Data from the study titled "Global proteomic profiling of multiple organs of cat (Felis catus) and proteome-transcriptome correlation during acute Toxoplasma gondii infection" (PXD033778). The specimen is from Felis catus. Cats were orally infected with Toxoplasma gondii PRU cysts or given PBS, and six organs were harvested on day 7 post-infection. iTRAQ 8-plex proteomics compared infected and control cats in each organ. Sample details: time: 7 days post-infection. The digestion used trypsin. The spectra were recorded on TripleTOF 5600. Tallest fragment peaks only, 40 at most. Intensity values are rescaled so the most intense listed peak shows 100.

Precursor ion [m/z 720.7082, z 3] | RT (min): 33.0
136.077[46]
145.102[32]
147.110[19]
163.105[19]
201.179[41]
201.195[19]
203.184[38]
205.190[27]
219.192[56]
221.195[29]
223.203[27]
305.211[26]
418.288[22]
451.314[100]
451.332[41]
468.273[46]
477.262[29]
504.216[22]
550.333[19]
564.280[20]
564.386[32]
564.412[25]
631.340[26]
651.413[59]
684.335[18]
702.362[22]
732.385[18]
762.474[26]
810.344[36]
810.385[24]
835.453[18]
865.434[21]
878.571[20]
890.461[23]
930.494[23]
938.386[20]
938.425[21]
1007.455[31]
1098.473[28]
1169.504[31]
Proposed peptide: [+304.2054]-GDSMDQC[+57.0215]ALVQSIK[+304.2054]
Estimated confidence: 90%
Modifications: an iTRAQ 8-plex tag on the N-terminus, carbamidomethylation on C7 and an iTRAQ 8-plex tag on K14
Chemical formula: C76[13C]14H154N24[15N]2O30S2
Mass error: -6.9 ppm
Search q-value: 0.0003
Precursor neutral mass: 2159.103 Da
Assignments:
136.077[46] ?
145.102[32] ?
147.110[19] ?
163.105[19] ?
201.179[41] ?
201.195[19] ?
203.184[38] ?
205.190[27] ?
219.192[56] ?
221.195[29] ?
223.203[27] ?
305.211[26] ?
418.288[22] ?
451.314[100] y1+
451.332[41] ?
468.273[46] ?
477.262[29] b2+
504.216[22] ?
550.333[19] ?
564.280[20] ?
564.386[32] ?
564.412[25] y2+
631.340[26] ?
651.413[59] ?
684.335[18] ?
702.362[22] ?
732.385[18] ?
762.474[26] y4-NH3+
810.344[36] ?
810.385[24] ?
835.453[18] ?
865.434[21] ?
878.571[20] y5+
890.461[23] ?
930.494[23] ?
938.386[20] ?
938.425[21] b6+
1007.455[31] ?
1098.473[28] b7+
1169.504[31] b8+